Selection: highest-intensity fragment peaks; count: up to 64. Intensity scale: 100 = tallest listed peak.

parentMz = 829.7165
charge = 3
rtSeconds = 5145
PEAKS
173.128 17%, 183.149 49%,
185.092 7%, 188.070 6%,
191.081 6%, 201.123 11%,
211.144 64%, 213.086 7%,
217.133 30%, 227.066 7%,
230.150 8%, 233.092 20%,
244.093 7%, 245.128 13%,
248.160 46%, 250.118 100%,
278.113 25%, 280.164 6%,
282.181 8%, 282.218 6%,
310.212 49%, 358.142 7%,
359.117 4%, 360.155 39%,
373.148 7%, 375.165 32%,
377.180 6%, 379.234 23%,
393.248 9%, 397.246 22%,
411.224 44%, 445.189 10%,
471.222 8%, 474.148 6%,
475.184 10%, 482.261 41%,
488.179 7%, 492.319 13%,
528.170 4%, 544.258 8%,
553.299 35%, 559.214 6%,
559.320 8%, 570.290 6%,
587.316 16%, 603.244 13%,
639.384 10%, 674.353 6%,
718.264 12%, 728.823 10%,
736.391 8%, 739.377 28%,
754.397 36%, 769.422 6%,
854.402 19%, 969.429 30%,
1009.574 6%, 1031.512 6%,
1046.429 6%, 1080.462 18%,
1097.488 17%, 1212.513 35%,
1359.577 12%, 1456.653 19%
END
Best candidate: NYPIVSIEDPFDQDDWAAYTK
Confidence: firm
PTMs: none
Formula: C114H159N25O38
Monoisotopic mass: 2486.1278 Da
Mass error: -0.0 ppm
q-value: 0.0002
Taxon: Dreissena polymorpha
Measured neutral mass: 2486.128 Da
Residues the ladder does not order: N1-Y2, I4-V5, I7-D9, T20-K21
Peaks accounted for:
internal SI-CO 173.128
internal PI-CO 183.149
internal DP-CO 185.092
internal SI 201.123
internal PI 211.144
internal DP 213.086
internal PF-CO 217.133
y2-H2O 230.150
internal DQ 244.093
internal PF 245.128
y2 248.160
a2 250.118
b2 278.113
internal PIV 310.212
b3-NH3 358.142
internal DQD 359.117
internal DPF 360.155
internal DWA 373.148
b3 375.165
internal PIVS 397.246
y3 411.224
internal SIED 445.189
b4-NH3 471.222
internal DQDD 474.148
internal DPFD 475.184
y4 482.261
internal DDWA 488.179
y5 553.299
a5 559.320
b5-NH3 570.290
b5 587.316
internal PFDQD 603.244
b6 674.353
internal PFDQDD 718.264
y12²⁺ 728.823
y6 739.377
b7-H2O 769.422
y7 854.402
y8 969.429
b9 1031.512
y9-NH3 1080.462
y9 1097.488
y10 1212.513
y11 1359.577

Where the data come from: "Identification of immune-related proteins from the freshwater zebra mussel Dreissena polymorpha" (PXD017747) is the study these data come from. Origin (species): Dreissena polymorpha. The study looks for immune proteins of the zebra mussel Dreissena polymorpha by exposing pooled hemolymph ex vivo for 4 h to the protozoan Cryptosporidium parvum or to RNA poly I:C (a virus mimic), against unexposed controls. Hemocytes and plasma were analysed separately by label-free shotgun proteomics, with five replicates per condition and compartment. For digestion, trypsin was used. Run on Q Exactive HF.